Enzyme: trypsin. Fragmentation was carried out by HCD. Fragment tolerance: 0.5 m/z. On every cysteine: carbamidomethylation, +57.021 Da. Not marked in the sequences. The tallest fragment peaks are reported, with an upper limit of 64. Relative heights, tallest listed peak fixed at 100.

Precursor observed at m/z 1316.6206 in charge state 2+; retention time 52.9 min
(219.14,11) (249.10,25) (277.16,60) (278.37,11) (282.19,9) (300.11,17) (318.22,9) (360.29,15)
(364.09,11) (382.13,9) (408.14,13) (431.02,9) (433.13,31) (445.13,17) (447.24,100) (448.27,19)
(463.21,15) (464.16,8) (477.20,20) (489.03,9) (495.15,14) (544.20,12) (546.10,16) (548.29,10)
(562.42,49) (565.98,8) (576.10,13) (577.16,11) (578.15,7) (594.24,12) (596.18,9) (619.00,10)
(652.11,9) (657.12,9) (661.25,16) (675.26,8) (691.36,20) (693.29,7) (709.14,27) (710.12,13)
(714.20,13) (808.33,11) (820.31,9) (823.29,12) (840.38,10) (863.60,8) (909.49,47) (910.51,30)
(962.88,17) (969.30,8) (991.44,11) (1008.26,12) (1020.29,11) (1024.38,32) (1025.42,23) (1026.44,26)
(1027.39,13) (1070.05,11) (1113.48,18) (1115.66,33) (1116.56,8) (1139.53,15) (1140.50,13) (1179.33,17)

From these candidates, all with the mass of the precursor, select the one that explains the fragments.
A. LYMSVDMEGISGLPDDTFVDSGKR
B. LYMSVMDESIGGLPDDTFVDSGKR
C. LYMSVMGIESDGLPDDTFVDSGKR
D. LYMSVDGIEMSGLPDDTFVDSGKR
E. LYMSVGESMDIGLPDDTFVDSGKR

It is A, LYMSVDMEGISGLPDDTFVDSGKR.

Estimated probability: 99%
Peak identities: y4 at 447.24, b2 at 277.16, y5 at 562.42, y8 at 909.49, y9 at 1024.38, y8 isotope at 910.51, b9 at 1026.44, a2 at 249.10, y9 isotope at 1025.42, b6-H2O at 691.36, b4-H2O at 477.20, y4 isotope at 448.27, y6 at 661.25, b10 or y10 at 1139.53, y3 at 360.29, b4 at 495.15, b3 at 408.14, b9 isotope at 1027.39, b5 at 594.24, y7 at 808.33, b7 at 840.38, b8 at 969.30